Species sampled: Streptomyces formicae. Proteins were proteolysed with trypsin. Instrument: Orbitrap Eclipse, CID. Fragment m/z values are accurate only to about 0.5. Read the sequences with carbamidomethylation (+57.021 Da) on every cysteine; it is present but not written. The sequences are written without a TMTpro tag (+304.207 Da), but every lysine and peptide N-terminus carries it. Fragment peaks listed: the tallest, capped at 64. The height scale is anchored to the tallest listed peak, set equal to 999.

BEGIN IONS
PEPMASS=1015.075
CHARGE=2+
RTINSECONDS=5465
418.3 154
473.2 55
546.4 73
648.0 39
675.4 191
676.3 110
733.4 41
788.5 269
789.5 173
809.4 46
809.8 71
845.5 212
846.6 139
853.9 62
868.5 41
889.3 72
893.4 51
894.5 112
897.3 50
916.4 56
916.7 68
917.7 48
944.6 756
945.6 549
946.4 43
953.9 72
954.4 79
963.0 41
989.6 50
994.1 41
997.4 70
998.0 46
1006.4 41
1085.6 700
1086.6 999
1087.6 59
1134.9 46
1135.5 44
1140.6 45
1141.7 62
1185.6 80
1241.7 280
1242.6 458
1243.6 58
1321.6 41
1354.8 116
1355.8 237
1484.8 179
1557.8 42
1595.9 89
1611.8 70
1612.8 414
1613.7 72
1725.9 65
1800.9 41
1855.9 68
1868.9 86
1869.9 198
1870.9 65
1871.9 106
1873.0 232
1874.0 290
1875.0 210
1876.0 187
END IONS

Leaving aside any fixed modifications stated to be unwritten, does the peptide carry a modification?
Nope.

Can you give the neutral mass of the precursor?
Take the m/z, subtract 1.00728, multiply what remains by 2, and you get 2028.135 Da.

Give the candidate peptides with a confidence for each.
LQELGVPVTWEQVAR
How sure: 0.99
Could also be: none close

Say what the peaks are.
* 473.2 = y4
* 1085.6 = y9
* 1241.7 = y11
* 1354.8 = y12
* 1611.8 = y14
* 418.3 = b1
* 546.4 = b2
* 675.4 = b3
* 788.5 = b4
* 845.5 = b5
* 944.6 = b6
* 1140.6 = b8
* 733.4 = y13-H2O²⁺
* 916.7 = a6
* 676.3 = b3+i
* 789.5 = b4+i
* 846.6 = b5+i
* 945.6 = b6+i

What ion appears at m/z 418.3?
What appears at m/z 418.3 is b1, namely the first residue (L), charge 1+.

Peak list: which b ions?
b1, b2, b3, b4, b5, b6 and b8.

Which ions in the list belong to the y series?
y4, y9, y11, y12 and y14.